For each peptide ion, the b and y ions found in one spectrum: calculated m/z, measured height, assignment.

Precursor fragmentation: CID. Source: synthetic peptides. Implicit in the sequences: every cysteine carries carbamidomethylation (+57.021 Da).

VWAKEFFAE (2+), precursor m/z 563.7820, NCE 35
219.098	130	y2
286.155	300	b2
357.192	60	b3
366.166	60	y3
454.737	20	b7²⁺
485.287	30	b4
490.255	140	b8²⁺
513.234	30	y4
514.248	160	y8²⁺
614.330	30	b5
642.277	20	y5
761.398	110	b6
770.372	140	y6
841.409	999	y7
908.466	240	b7
979.504	300	b8
1027.488	50	y8

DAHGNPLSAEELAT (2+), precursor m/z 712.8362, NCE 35
495.195	30	b5
561.247	90	b11²⁺
562.272	20	y5
617.789	330	b12²⁺
633.309	10	y6
653.307	999	b13²⁺
705.331	70	b7
792.363	30	b8
863.401	50	b9
930.478	30	y9
992.443	50	b10
1121.486	60	b11
1234.570	60	b12

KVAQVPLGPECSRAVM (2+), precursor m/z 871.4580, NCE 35
299.208	50	b3
476.265	10	y4
510.298	20	b10²⁺
526.335	150	b5
563.297	20	y5
608.794	40	y11²⁺
623.388	10	b6
633.829	10	b12²⁺
711.880	20	b13²⁺
722.358	10	y13²⁺
723.328	40	y6
736.472	60	b7
747.398	40	b14²⁺
757.876	30	y14²⁺
793.493	40	b8
796.932	130	b15²⁺
807.411	150	y15²⁺
852.370	10	y7
949.423	70	y8
1006.444	120	y9
1019.588	10	b10
1119.529	20	y10
1216.581	999	y11
1315.650	80	y12
1443.708	10	y13
1514.745	30	y14

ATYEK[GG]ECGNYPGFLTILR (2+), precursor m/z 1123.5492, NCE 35
401.287	30	y3
502.335	100	y4
615.419	90	y5
707.336	40	b5
762.487	30	y6
819.509	50	y7
836.378	40	b6
891.454	80	y14²⁺
916.561	999	y8
955.975	30	y15²⁺
996.409	70	b7
1037.507	50	y16²⁺
1053.431	20	b8
1079.625	250	y9
1088.031	20	y17²⁺
1167.474	60	b9
1193.668	50	y10
1250.689	170	y11
1330.537	280	b10
1410.720	220	y12
1427.590	10	b11
1484.611	10	b12
1539.762	160	y13
1631.679	40	b13
1744.764	60	b14
1781.900	20	y14
1845.811	20	b15
1958.895	30	b16

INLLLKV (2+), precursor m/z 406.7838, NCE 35
118.086	60	y1
228.134	719	b2
246.181	280	y2
293.220	240	y5²⁺
341.218	490	b3
348.244	420	b6²⁺
350.242	60	y6²⁺
359.265	519	y3
454.302	270	b4
472.349	609	y4
567.386	559	b5
585.433	999	y5
695.481	470	b6
699.476	170	y6